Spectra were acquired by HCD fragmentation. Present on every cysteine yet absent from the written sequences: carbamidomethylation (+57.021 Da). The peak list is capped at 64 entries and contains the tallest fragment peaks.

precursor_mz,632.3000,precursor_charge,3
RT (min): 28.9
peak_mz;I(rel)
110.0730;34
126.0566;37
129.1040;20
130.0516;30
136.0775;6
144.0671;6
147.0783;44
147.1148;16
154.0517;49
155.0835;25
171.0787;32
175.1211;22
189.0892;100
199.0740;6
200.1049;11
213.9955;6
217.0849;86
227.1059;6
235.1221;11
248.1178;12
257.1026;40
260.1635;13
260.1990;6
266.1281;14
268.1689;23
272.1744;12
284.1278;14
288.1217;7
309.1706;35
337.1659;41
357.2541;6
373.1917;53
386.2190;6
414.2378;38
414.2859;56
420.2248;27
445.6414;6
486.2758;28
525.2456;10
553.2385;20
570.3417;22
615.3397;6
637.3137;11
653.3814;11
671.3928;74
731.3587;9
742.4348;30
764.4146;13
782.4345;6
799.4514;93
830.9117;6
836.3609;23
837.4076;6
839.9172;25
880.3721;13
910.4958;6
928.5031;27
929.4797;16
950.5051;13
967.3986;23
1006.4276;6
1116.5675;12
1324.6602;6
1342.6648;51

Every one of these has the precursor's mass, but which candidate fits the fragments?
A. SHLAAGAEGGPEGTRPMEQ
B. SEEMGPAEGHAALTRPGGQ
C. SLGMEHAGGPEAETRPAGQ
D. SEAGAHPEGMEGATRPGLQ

The answer is D, SEAGAHPEGMEGATRPGLQ.

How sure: very strong, 99%
Ion assignments: 189.09 is a2; 799.45 is y8; 217.08 is b2; 671.39 is y6; 1342.66 is y13; 147.08 is y1; 337.17 is AGAH internal; 414.24 is y4; 110.07 is H immonium; 130.05 is y1-NH3; 742.43 is y7; 928.50 is y9; 839.92 is y17++; 155.08 is PG internal; 268.17 is PGL internal; 967.40 is b10; 836.36 is b9; 570.34 is y5; 553.24 is b6; 266.13 is GAH internal; 284.13 is PEG internal; 260.16 is y2; 1116.57 is y11; 653.38 is y6-H2O; 235.12 is HP internal; 200.10 is AGA internal; 525.25 is a6; 731.36 is y14-H2O++; 288.12 is b3; 1324.66 is y13-H2O; 227.11 is PE internal; 386.22 is GATR internal; 782.43 is y8-NH3; 830.91 is y17-H2O++; 199.07 is b2-H2O; 910.50 is y9-H2O